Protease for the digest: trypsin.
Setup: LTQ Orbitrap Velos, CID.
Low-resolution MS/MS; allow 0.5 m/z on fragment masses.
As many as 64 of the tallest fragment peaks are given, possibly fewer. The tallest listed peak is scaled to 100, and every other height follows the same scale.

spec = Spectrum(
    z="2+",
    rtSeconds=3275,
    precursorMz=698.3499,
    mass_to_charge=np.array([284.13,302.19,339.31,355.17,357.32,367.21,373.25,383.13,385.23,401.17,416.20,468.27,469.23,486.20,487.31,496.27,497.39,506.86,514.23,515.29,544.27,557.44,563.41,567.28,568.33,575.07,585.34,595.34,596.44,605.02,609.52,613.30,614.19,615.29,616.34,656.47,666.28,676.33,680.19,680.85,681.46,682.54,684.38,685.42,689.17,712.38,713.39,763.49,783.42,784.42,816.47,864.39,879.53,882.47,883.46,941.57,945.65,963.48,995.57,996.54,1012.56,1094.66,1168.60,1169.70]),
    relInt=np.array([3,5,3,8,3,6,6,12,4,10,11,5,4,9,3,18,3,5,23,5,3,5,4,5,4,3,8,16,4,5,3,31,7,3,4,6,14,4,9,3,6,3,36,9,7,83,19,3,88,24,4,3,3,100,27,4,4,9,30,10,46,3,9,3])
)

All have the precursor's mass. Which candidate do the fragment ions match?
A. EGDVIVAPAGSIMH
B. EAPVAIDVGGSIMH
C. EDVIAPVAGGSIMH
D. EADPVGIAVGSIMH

EGDVIVAPAGSIMH, candidate A.

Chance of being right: 0.99
Fragment annotation:
- y5, 544.27
- y6, 615.29
- y7, 712.38
- y8, 783.42
- y9, 882.47
- y10, 995.57
- y11, 1094.66
- b3, 302.19
- b4, 401.17
- b5, 514.23
- b6, 613.30
- b7, 684.38
- b11, 996.54
- y9-H2O, 864.39
- b3-H2O, 284.13
- b5-H2O, 496.27
- b6-H2O, 595.34
- b7-H2O, 666.28
- b8-H2O, 763.49
- a4, 373.25
- a5, 486.20
- a6, 585.34
- b5-H2O iso1, 497.39
- b5 iso1, 515.29
- b6-H2O iso1, 596.44
- b6 iso1, 614.19
- b7 iso1, 685.42
- y7 iso1, 713.39
- y8 iso1, 784.42
- y9 iso1, 883.46